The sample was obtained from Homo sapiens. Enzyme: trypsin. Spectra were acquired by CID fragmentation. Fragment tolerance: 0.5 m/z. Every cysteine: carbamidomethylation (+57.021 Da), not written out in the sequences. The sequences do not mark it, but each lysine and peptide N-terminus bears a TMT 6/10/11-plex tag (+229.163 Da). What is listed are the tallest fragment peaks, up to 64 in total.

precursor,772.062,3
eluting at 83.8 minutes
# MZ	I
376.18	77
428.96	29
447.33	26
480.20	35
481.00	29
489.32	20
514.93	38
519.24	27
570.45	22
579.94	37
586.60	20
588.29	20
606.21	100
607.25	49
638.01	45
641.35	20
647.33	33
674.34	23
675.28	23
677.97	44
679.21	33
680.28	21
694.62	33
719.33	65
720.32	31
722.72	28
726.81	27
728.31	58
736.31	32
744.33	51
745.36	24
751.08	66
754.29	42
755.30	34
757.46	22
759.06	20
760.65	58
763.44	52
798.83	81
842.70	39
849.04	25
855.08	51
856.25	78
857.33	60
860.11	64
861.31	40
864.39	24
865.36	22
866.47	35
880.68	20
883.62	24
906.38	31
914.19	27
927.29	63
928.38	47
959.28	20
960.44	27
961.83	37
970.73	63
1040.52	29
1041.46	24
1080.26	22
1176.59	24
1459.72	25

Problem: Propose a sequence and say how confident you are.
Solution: MASPEDVSEVLAHIGTCLR [confident, 99%]

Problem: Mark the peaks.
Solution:
606.21 → y5
719.33 → y6 +I
856.25 → y7 +H
927.29 → y8 +A
1040.52 → y9 +L
570.45 → y10(2+) +V
677.97 → y12(2+) +SE
728.31 → y13(2+) +V
519.24 → b3 +MAS
860.11 → b6 +PED
959.28 → b7 +V
588.29 → b9(2+) +SE
638.01 → b10(2+) +V
694.62 → b11(2+) +L
798.83 → b13(2+) +AH
855.08 → b14(2+) +I
883.62 → b15(2+) +G
607.25 → y5 isotope
720.32 → y6 isotope
861.31 → b6 isotope
928.38 → y8 isotope
1041.46 → y9 isotope

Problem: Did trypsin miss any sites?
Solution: None were missed.

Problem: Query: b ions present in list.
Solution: b3, b6, b7, b9, b10, b11, b13, b14 and b15.